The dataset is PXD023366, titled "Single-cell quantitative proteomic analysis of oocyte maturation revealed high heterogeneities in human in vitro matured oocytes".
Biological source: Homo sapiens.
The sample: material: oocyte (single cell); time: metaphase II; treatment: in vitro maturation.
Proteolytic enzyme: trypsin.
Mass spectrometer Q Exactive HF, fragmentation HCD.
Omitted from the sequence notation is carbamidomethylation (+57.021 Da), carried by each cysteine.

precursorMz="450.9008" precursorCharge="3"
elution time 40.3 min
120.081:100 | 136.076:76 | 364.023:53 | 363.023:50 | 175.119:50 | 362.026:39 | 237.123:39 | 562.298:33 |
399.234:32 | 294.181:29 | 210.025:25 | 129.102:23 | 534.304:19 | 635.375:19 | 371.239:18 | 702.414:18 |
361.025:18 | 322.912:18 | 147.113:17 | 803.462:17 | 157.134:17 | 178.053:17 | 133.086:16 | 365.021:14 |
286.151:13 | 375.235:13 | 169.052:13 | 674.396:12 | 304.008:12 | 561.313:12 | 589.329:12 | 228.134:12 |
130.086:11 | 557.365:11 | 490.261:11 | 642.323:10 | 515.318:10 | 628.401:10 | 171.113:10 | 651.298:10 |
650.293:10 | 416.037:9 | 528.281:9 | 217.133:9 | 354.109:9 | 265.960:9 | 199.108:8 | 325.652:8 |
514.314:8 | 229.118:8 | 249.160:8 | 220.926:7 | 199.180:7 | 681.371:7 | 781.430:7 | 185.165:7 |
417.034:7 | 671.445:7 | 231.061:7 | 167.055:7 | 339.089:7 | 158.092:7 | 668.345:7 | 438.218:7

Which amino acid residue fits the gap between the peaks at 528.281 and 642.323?
Difference 114.042, in line with asparagine (N) (residue mass 114.043).

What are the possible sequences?
- REIYFNSFFK	99%

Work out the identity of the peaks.
immonium F at 120.081 | y1-H2O+ at 129.102 | y1-NH3+ at 130.086 | immonium Y at 136.076 | y1+ at 147.113 | b2+ at 286.151 | y2+ at 294.181 | a3+ at 371.239 | b3+ at 399.234 | y4+ at 528.281 | a4+ at 534.304 | b4+ at 562.298 | y5+ at 642.323